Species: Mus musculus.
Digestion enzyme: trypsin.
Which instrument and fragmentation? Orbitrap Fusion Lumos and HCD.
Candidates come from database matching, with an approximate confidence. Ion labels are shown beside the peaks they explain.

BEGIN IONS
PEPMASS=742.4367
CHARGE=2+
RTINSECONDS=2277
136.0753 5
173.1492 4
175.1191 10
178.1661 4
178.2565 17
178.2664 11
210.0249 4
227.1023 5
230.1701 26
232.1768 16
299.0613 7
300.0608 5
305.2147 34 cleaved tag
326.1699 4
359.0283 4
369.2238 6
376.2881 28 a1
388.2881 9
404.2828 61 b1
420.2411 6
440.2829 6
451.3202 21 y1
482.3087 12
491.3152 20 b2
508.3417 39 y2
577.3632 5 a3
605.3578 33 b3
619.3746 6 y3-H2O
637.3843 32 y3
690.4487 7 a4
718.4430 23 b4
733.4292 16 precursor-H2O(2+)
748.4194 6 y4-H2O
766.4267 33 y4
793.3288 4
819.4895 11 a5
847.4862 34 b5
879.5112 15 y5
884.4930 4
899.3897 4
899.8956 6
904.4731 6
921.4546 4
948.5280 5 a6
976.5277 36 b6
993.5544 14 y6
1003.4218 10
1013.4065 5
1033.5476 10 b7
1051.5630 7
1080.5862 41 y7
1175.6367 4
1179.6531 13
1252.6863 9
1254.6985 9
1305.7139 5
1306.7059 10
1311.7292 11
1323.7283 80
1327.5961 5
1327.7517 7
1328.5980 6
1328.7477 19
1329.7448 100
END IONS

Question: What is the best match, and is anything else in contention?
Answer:
#1 (tmtpro)-VSNLEEGK(tmtpro): 0.99